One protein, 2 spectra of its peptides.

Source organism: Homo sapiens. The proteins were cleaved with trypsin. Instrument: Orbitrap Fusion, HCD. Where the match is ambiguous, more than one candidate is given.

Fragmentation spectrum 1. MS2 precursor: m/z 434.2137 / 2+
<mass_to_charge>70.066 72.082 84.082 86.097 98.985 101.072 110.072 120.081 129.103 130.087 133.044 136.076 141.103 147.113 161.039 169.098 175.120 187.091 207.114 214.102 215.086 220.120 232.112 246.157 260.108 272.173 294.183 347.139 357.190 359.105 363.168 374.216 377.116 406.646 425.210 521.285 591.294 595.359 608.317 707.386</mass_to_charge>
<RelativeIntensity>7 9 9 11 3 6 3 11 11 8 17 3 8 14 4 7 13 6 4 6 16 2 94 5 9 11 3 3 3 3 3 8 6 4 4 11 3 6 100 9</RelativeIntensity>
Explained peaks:
y(1) +R	175.12
y(2) +A	246.16
y(3) +Q	374.22
y(4) +F	521.29
y(5) +S	608.32
y(6) +V	707.39
b(2) +C[+57.0215]V	260.11
b(3) +S	347.14
y(3)-NH3	357.19
y(5)-NH3	591.29
a(1)	133.04
a(2)	232.11
parent-H2O++	425.21
internal SFQ	363.17
imm(V)	72.08
imm(Q)	101.07
imm(F)	120.08
Assignment: C[+57.0215]VSFQAR
Estimated probability: 0.99

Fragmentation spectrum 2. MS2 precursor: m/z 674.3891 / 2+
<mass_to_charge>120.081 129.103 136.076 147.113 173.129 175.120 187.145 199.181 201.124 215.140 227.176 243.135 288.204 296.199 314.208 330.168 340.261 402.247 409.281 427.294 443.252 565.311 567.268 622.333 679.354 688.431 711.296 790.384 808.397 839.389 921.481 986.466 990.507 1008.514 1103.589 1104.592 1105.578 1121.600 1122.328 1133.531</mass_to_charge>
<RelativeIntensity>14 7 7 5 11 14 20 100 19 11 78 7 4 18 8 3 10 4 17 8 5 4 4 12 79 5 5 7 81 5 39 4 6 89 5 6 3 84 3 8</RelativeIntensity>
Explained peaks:
y(1) +R	175.12
y(2) +L	288.20
y(3) +N	402.25
y(4) +Y	565.31
y(5) +G	622.33
y(6) +G	679.35
y(7) +E	808.40
y(8) +L	921.48
y(9) +S	1008.51
y(10) +L	1121.60
b(2) +LI	227.18
b(3) +L	340.26
b(4) +S	427.29
y(7)-H2O	790.38
y(9)-H2O	990.51
y(10)-H2O	1103.59
b(4)-H2O	409.28
a(2)	199.18
internal LS-CO	173.13
internal LS	201.12
internal LE	243.14
internal ILS-H2O	296.20
internal ILS	314.21
internal SLE	330.17
internal LSLE	443.25
imm(Y)	136.08
y(10)-H2O iso1	1104.59
Assignment: LILSLEGGYNLR
Estimated probability: 0.99
Probably co-isolated: TIFFKDDGNYK, charge 2, m/z 674.34; its peaks: y(1) 147.11, b(2) 215.14, y(6) 711.30, y(7) 839.39, y(8) 986.47, y(9) 1133.53

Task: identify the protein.
Protein deacetylase HDAC6 (HDAC6, Q9UBN7).

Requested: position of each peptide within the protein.
CVSFQAR (128-134), LILSLEGGYNLR (378-389).

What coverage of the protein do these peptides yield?
They cover 2% of the protein, 19 of its 1215 residues.